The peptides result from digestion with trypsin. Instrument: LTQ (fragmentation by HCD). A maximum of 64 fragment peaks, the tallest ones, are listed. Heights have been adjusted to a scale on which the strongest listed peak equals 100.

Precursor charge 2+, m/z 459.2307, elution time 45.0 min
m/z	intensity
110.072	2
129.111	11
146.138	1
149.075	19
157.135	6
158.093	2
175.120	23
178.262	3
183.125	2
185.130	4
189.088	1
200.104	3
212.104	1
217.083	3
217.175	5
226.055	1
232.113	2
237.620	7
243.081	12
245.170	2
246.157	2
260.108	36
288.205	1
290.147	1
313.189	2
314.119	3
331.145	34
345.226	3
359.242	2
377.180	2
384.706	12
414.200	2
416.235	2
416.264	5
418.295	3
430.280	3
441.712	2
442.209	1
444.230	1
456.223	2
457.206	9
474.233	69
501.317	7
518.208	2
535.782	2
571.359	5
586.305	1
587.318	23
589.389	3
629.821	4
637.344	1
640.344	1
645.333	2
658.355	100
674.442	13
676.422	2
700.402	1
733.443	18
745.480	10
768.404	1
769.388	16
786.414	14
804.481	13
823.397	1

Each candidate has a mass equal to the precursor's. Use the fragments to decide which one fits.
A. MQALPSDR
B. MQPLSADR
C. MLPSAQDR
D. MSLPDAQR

A
Matches among the b and y ions: 11 for A, 5 for B, 3 for C and 3 for D.

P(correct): 0.99
Fragment ions: 157.135 AL-CO internal | 158.093 y1-NH3+ | 175.120 y1+ | 185.130 AL internal | 200.104 QA internal | 232.113 a2+ | 237.620 y4++ | 243.081 b2-NH3+ | 260.108 b2+ | 290.147 y2+ | 313.189 QAL internal | 314.119 b3-NH3+ | 331.145 b3+ | 377.180 y3+ | 384.706 y7-H2O++ | 416.235 a4+ | 444.230 b4+ | 456.223 y4-H2O+ | 457.206 y4-NH3+ | 474.233 y4+ | 587.318 y5+ | 640.344 y6-H2O+ | 658.355 y6+ | 768.404 y7-H2O+ | 769.388 y7-NH3+ | 786.414 y7+